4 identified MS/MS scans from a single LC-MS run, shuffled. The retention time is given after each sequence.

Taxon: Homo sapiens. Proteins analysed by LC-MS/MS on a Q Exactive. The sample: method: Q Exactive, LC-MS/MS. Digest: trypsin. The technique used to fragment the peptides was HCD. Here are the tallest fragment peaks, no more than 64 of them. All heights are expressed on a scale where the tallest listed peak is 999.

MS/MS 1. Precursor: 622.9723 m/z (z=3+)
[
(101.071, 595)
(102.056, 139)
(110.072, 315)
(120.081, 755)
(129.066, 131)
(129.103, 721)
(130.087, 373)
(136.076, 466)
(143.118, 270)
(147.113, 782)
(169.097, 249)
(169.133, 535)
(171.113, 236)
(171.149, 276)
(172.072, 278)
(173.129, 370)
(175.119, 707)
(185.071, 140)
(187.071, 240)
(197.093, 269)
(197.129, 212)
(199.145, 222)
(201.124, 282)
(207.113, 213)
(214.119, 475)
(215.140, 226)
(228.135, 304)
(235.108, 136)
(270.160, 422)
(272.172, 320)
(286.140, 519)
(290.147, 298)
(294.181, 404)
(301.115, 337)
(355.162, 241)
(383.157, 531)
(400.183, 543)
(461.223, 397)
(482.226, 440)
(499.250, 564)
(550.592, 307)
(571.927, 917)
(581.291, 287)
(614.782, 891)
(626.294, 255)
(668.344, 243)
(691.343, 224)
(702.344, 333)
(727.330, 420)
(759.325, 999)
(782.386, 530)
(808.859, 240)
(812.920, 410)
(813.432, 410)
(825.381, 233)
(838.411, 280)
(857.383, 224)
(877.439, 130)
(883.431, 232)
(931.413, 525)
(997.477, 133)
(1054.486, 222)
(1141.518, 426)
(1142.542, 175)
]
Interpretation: VNGEVVQSGNTNQM(+15.99)VFK - confident
Peak assignments:
mz,ion
101.071,imm(Q)
102.056,imm(E)
120.081,imm(F)
129.103,y1-H2O+
130.087,y1-NH3+
147.113,y1+
197.093,b2-NH3+
197.129,y3++
214.119,b2+
286.140,internal-GEV
294.181,y2+
301.115,internal-NGE
383.157,b4-NH3+
400.183,b4+
482.226,b5-NH3+
499.250,b5+
581.291,b6-NH3+
626.294,y11-H2O++
668.344,y5+
782.386,y6+
883.431,y7+
997.477,y8+
RT: 83.2 min

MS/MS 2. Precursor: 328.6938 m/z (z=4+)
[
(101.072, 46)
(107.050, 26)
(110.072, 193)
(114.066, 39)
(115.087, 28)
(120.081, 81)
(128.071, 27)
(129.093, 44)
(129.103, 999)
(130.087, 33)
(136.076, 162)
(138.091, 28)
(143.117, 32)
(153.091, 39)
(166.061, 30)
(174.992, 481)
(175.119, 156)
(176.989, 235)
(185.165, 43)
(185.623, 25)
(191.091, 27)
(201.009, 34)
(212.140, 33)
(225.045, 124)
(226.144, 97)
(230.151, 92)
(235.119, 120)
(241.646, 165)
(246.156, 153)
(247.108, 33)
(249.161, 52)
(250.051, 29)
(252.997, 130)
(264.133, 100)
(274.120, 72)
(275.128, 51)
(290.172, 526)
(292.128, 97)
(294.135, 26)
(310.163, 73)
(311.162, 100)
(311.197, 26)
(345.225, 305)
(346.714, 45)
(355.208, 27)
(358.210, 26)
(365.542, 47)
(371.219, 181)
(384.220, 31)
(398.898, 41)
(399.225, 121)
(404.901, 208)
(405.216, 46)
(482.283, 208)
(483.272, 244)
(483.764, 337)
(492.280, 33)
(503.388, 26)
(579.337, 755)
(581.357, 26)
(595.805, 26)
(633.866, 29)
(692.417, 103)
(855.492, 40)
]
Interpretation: VTKQYLPHVAR - confident
Peak assignments:
mz,ion
101.072,imm(Q)
110.072,imm(H)
136.076,imm(Y)
175.119,y1+
212.140,internal-TK-H2O
230.151,internal-TK
235.119,internal-PH
241.646,y4++
246.156,y2+
264.133,internal-QY-CO
290.172,y5++
292.128,internal-QY
345.225,y3+
346.714,y6++
358.210,b6-H2O++
371.219,y9+++
404.901,y10+++
405.216,internal-QYL
482.283,y4+
483.764,y8-NH3++
492.280,y8++
579.337,y5+
692.417,y6+
855.492,y7+
RT: 60.4 min

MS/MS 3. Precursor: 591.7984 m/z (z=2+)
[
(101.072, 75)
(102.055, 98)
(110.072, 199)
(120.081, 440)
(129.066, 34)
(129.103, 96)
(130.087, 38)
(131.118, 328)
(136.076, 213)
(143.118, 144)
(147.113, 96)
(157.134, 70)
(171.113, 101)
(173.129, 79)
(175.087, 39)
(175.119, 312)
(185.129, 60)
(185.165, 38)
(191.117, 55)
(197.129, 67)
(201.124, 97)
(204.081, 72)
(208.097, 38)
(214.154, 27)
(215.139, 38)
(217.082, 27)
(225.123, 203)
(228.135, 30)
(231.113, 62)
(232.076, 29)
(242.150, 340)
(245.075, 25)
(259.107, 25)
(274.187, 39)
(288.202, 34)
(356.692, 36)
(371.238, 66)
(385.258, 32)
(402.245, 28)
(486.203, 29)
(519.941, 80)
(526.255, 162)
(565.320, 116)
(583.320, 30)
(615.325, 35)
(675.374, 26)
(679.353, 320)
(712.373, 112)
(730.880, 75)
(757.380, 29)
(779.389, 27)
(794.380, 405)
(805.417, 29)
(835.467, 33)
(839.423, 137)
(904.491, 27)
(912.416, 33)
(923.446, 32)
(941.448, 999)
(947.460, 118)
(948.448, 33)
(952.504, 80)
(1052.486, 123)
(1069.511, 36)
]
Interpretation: IQFN(+0.98)NYQVR - confident
Peak assignments:
mz,ion
101.072,imm(Q)
120.081,imm(F)
136.076,imm(Y)
175.119,y1+
214.154,a2+
225.123,b2-NH3+
228.135,internal-QV
242.150,b2+
274.187,y2+
402.245,y3+
679.353,y5+
794.380,y6+
941.448,y7+
1052.486,y8-NH3+
1069.511,y8+
RT: 105.8 min

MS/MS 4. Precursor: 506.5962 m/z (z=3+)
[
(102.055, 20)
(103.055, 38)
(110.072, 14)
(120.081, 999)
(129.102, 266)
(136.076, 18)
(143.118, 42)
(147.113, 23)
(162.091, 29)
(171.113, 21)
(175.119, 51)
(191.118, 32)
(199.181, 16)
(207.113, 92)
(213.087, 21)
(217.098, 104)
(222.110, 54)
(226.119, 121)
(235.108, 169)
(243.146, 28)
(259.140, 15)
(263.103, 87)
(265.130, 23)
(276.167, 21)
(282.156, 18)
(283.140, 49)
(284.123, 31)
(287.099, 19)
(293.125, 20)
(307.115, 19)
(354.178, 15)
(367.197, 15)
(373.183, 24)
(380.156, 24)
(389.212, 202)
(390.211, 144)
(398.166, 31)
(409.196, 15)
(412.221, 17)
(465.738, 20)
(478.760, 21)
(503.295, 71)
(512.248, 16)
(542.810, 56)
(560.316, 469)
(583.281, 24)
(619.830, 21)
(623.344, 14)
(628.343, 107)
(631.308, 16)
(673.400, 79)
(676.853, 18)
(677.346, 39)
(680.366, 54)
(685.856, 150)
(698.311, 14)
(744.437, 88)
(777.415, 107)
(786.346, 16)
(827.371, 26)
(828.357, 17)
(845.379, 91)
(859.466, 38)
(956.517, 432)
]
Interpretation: FDGNKPDALGLNTR - confident
Peak assignments:
mz,ion
120.081,imm(F)
143.118,internal-LG-CO
171.113,internal-LG
175.119,y1+
213.087,internal-PD
235.108,a2+
243.146,y4-H2O++
259.140,y2-NH3+
263.103,b2+
276.167,y2+
284.123,internal-PDA
287.099,internal-DGN
373.183,y3-NH3+
390.211,y3+
412.221,internal-KPDA
478.760,y9++
503.295,y4+
542.810,y10++
560.316,y5+
619.830,y12-NH3++
628.343,y12++
673.400,y6+
676.853,y13-H2O++
677.346,y13-NH3++
685.856,y13++
744.437,y7+
827.371,b8-H2O+
828.357,b8-NH3+
845.379,b8+
859.466,y8+
956.517,y9+
RT: 84.3 min